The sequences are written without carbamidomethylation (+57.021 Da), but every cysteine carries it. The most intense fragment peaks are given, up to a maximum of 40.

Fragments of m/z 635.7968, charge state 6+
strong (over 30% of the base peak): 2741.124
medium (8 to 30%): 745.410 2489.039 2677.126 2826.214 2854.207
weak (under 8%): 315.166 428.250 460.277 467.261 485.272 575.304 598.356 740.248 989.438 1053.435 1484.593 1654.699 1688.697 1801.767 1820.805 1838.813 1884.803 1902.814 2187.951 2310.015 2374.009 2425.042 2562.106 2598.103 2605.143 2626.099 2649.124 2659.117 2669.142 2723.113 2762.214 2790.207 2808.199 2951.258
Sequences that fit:
  GRCGGRM[Oxidation]FDCRDVAFTVGEGEDHDIPIGIDKALE at M+1	very likely
PTMs: oxidation on M7
Cleavages seen: 15 of 33
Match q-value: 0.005
Taxon: Homo sapiens
Observed mass: 3808.737 Da (M+1 peak)
Matched peaks:
* 460.28 = y4
* 575.30 = y5
* 745.41 = y7
* 1053.44 = b9
* 1484.59 = b12
* 1654.70 = b14
* 1801.77 = b15
* 1902.81 = b16
* 2187.95 = b19
* 2374.01 = b21
* 2489.04 = b22
* 2626.10 = b23
* 2741.12 = b24
* 2854.21 = b25
* 2951.26 = b26
* 989.44 = b9-CH4SO
* 1838.81 = b16-CH4SO
* 1884.80 = b16-H2O
* 2310.02 = b21-CH4SO
* 2425.04 = b22-CH4SO
* 2562.11 = b23-CH4SO
* 2677.13 = b24-CH4SO
* 2723.11 = b24-H2O
* 2790.21 = b25-CH4SO
* 2598.10 = a23
* 2826.21 = a25
* 315.17 = internal DKA
* 428.25 = internal IDKA

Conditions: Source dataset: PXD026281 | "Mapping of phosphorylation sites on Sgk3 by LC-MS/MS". Sample origin: Homo sapiens. Conditions of this sample: strain: HEK 293T cells (expression host); material: purified recombinant Sgk3 protein; extract: GluC digest. Digestion of the proteins employed Glu-C. The mass spectrometer was Q Exactive. Multiply charged fragments may be listed at their singly charged m/z, since the data were charge-deconvoluted.